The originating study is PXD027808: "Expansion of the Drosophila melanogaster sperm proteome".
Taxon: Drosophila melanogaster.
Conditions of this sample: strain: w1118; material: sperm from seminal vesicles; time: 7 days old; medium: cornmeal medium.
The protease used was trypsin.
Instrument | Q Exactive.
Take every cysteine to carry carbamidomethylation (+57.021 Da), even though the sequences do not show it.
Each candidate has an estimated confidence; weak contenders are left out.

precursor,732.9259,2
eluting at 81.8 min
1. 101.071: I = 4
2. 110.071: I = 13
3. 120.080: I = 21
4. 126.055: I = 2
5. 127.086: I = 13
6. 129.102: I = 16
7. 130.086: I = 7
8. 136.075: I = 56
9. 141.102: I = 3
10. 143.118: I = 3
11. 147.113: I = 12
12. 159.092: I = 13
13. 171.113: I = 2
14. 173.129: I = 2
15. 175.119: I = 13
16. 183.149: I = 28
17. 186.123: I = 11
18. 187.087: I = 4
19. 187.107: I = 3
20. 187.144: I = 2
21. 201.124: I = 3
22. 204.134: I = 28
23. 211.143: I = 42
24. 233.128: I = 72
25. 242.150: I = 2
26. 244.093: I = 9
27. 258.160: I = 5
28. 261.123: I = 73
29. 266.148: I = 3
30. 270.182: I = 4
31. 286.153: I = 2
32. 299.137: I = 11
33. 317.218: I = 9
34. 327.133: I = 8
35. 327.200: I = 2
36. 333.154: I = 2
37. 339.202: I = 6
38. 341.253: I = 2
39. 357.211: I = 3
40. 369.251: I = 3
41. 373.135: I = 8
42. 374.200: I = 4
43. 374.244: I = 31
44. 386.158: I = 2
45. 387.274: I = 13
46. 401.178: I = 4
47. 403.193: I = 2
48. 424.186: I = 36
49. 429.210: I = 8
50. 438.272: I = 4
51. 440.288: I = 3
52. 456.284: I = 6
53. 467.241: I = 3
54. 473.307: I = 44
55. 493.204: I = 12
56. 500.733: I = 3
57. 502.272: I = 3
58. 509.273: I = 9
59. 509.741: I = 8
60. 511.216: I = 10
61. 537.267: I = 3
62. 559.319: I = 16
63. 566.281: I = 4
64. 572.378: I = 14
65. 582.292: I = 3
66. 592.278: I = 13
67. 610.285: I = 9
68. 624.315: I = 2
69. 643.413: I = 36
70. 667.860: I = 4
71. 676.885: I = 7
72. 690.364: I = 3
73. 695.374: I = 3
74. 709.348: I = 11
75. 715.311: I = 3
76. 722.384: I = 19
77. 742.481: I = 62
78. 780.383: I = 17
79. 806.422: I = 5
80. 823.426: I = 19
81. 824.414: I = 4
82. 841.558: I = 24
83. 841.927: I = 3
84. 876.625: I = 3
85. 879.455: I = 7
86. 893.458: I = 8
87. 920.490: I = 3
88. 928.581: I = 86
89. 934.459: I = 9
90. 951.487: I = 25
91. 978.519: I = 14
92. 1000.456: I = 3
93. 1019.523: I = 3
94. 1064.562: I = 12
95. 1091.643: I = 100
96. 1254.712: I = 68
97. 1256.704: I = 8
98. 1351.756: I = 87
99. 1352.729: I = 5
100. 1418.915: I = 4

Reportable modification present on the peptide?
The answer is no.

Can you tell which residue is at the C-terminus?
K, lysine.

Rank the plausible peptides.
{"IPYYSVVAVVGLGK": "99%"}

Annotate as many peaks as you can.
147.113,y1
204.134,y2
317.218,y3
374.244,y4
473.307,y5
572.378,y6
643.413,y7
742.481,y8
841.558,y9
928.581,y10
1091.643,y11
1254.712,y12
1351.756,y13
211.143,b2
537.267,b4
129.102,y1-H2O
130.086,y1-NH3
186.123,y2-H2O
187.107,y2-NH3
357.211,y4-NH3
456.284,y5-NH3
183.149,a2
509.273,a4
143.118,internal VA-CO
171.113,internal VA
233.128,internal PY-CO
261.123,internal PY
270.182,internal VVA
299.137,internal YY-CO
327.133,internal YY
327.200,internal AVVG
369.251,internal VVAV
424.186,internal PYY
511.216,internal PYYS
610.285,internal PYYSV
136.075,imm(Y)

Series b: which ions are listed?
b2 and b4.

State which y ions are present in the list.
y1, y2, y3, y4, y5, y6, y7, y8, y9, y10, y11, y12 and y13.